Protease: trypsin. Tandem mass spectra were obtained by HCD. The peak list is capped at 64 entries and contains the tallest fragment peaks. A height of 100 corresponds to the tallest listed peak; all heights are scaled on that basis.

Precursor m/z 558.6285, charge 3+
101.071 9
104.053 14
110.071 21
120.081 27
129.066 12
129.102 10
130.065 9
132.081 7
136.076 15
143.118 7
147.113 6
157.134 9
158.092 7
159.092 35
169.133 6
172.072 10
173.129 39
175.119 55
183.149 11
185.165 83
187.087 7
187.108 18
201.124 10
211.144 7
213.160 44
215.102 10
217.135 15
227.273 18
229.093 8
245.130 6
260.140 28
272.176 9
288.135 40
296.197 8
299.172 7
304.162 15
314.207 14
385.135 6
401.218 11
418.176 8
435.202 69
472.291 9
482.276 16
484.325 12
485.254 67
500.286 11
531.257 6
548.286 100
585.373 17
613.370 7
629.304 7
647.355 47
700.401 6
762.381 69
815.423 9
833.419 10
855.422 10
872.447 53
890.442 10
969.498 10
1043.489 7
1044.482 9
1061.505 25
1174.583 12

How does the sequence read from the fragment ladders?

The neutral mass calculated from the precursor m/z 558.6285 and charge 3+ is 1672.864 Da.

y-ion ladder, read starting at the C-terminus, from H2O plus a proton (19.018):
y1 175.119: +156.101 = R
y2 304.162: +129.043 = E
y3 435.202: +131.040 = M
y4 548.286: +113.084 = L/I
y5 647.355: +99.069 = V
y6 762.381: +115.026 = D
y7 833.419: +71.038 = A
y8 890.442: +57.023 = G
y10 1061.505: +171.063 = a gap that may be G + N (this step gives no order)
y11 1174.583: +113.078 = L/I
Interval from the last y ion to the full peptide (MH+): 499.29 = a gap (residues unknown)

b series (read from the N-terminus; start 1.007, a proton):
b2 213.160: +212.153 = a gap that may be L/I + V (this step gives no order)
b3 314.207: +101.047 = T
b4 500.286: +186.079 = W
b5 613.370: +113.084 = L/I

Partial sequence: [212.153 Da]TWL[171.063 Da]GADVLMER. L = Leu or Ile.

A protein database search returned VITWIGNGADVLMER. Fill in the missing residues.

VI weighs 212.152, for the gap of 212.153.
GN weighs 171.064, for the gap of 171.063.
Calculated mass 1672.861 Da; observed 1672.864 Da.

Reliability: secure
Assignments: internal GA-CO at 101.071 | immonium M at 104.053 | internal GA at 129.066 | y1-NH3+ at 158.092 | immonium W at 159.092 | internal GN at 172.072 | y1+ at 175.119 | a2+ at 185.165 | internal DV-CO at 187.108 | b2+ at 213.160 | internal DV at 215.102 | internal LM-CO at 217.135 | internal GNG at 229.093 | internal LM at 245.130 | internal TW-CO at 260.140 | internal TW at 288.135 | b3-H2O+ at 296.197 | y2+ at 304.162 | b3+ at 314.207 | internal ITW at 401.218 | y3-NH3+ at 418.176 | y3+ at 435.202 | a4+ at 472.291 | b4-H2O+ at 482.276 | b4+ at 500.286 | y10++ at 531.257 | y4+ at 548.286 | a5+ at 585.373 | b5+ at 613.370 | y5+ at 647.355 | y6+ at 762.381 | y7+ at 833.419 | y8+ at 890.442 | y10-H2O+ at 1043.489 | y10-NH3+ at 1044.482 | y10+ at 1061.505 | y11+ at 1174.583